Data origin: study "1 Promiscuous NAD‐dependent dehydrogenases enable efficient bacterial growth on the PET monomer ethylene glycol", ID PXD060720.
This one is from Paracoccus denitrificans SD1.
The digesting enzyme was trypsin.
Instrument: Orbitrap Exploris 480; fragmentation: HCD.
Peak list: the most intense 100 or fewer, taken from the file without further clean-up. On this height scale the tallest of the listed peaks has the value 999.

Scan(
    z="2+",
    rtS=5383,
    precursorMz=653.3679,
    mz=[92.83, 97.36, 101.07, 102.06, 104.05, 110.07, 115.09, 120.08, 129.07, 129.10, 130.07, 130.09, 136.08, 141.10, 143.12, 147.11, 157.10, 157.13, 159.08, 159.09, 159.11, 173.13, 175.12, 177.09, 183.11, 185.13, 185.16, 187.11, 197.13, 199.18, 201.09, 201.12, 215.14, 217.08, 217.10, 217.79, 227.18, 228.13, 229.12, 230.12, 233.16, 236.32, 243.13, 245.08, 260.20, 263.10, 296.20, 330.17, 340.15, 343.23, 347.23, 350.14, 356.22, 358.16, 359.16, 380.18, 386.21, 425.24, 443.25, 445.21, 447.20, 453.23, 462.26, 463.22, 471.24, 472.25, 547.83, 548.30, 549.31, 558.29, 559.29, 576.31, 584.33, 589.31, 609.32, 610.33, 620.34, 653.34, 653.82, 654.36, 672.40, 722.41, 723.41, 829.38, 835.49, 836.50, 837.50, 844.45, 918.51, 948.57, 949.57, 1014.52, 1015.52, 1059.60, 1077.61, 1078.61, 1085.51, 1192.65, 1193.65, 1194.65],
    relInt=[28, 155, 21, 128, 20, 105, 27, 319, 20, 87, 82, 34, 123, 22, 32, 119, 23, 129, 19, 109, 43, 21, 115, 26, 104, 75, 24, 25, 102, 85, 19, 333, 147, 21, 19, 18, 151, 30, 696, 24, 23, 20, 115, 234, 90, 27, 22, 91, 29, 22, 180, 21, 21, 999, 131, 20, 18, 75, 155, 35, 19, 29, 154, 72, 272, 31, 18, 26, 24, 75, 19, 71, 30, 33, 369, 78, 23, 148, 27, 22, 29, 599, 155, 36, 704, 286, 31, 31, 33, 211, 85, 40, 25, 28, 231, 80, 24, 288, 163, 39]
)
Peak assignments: b3+ = 358.16 | y7+ = 835.49 | b2+ = 229.12 | y6+ = 722.41 | y5+ = 609.32 | a2+ = 201.12 | F immonium = 120.08 | y10+ = 1192.65 | y7+ 13C = 836.50 | b4+ = 471.24 | int. DE = 245.08 | y9+ = 1077.61 | y8+ = 948.57 | y3+ = 347.23 | y10+ 13C = 1193.65 | a4+ = 443.25 | y6+ 13C = 723.41 | y4+ = 462.26 | int. II = 227.18 | int. EI-CO = 215.14 | b3+ 13C = 359.16 | E immonium = 102.06 | y1+ = 147.11 | int. EI = 243.13 | a3+ = 330.17 | y2+ = 260.20 | y1-H2O+ = 129.10 | y8+ 13C = 949.57 | int. II-CO = 199.18 | y9+ 13C = 1078.61 | y5+ 13C = 610.33 | int. IFDS = 463.22 | y10+ 13C2 = 1194.65 | y1-NH3+ = 130.09 | y7+ 13C2 = 837.50 | b4+ 13C = 472.25 | b5+ = 584.33 | b4-H2O+ = 453.23 | b3-H2O+ = 340.15 | y9-H2O+ = 1059.60 | int. FD = 263.10 | b2+ 13C = 230.12 | int. DE-CO = 217.08 | int. FDS = 350.14 | int. EII = 356.22
Best hit: IDEIIIFDSLK
Confidence: near certain, 99%
Modifications: none; Theoretical neutral mass: 1304.7228 Da; Intensity explained: 77%; Protein: ATPase AAA-2 domain protein (Pden_4012, A1B984); Protein positions: 788-798; Taxon: Paracoccus denitrificans